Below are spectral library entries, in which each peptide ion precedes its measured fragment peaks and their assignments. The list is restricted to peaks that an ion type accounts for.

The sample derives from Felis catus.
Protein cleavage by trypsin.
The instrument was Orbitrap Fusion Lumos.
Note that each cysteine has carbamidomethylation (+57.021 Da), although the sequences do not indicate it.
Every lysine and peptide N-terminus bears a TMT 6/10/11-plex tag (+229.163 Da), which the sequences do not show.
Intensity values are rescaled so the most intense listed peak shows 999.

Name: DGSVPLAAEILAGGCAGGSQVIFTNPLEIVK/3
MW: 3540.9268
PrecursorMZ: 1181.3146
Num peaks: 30
120.080 130 immonium F
183.148 105 int(PL-28)
201.086 118 int(AE)
211.143 159 int(PL)
230.170 183 whole tag
273.118 72 int(GSQ)
315.167 85 int(SQV)
340.186 119 int(PLE)
345.196 106 b1
376.275 689 y1
454.228 92 int(NPLE)
461.256 96 a3
475.343 359 y2
482.260 120 int(PLAAE)
489.251 238 b3
560.325 220 a4
588.318 999 b4
588.428 282 y3
717.468 187 y4
798.455 332 b6
869.489 422 b7
927.606 814 y6
940.526 170 b8
1041.647 321 y7
1069.570 803 b9
1142.694 193 y8
1289.763 294 y9
1295.736 379 b11
1366.779 202 b12
1402.843 222 y10
Est. probability: 0.99

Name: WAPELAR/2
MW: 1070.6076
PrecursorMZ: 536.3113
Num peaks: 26
102.055 31 immonium E
112.087 60 immonium R-17
158.092 137 y1-17
175.118 664 y1
229.129 175 y2-17
230.170 680 whole tag
246.156 32 y2
340.187 47 int(PEL)
342.213 65 y3-17
359.240 326 y3
388.254 145 a1
411.224 70 int(APEL)
416.249 383 b1
459.291 63 a2
487.286 512 b2
527.305 81 p-18^2+
568.308 97 y5-17
585.335 287 y5
639.346 45 y6-17
656.372 413 y6
685.386 118 a4
713.381 999 b4
798.470 126 a5
826.465 470 b5
869.507 37 a6
897.498 236 b6
Est. probability: 0.95

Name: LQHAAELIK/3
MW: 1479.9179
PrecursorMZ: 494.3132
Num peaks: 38
102.055 16 immonium E
110.071 450 immonium H
115.086 22 int(AA-28)
143.081 40 int(AA)
173.091 12 int(AE-28)
201.086 35 int(AE)
209.103 20 int(HA)
230.169 197 whole tag
245.182 14 y2^2+
272.123 28 int(AAE)
296.176 19 b3-17^2+
304.689 999 b3^2+
314.170 26 int(AEL)
315.258 32 a1
340.207 632 b4^2+
343.253 121 b1
359.248 17 y1-17
375.725 407 b5^2+
376.275 713 y1
440.247 524 b6^2+
443.316 47 a2
471.311 844 b2
489.358 640 y2
496.788 76 b7^2+
561.329 12 y8-17^2+
580.375 86 a3
602.442 350 y3
608.370 239 b3
651.411 19 a4
679.406 68 b4
713.473 64 y4-18
731.484 318 y4
750.442 34 b5
802.520 329 y5
851.489 19 a6
873.557 77 y6
879.485 79 b6
992.565 21 b7
Est. probability: 0.99

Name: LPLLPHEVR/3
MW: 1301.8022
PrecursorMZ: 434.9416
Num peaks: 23
102.055 42 immonium E
110.071 276 immonium H
158.091 38 y1-17
175.118 242 y1
230.170 527 whole tag
235.118 258 int(PH)
239.113 37 int(HE-28)
267.108 54 int(HE)
270.648 346 y4^2+
274.187 274 y2
315.259 118 a1
319.174 161 y5^2+
343.253 988 b1
364.159 89 int(PHE)
403.230 181 y3
440.307 223 b2
525.396 309 a3
540.288 399 y4
553.390 999 b3
620.311 72 y5-17
637.340 854 y5
638.477 107 a4
666.474 221 b4
Est. probability: 0.99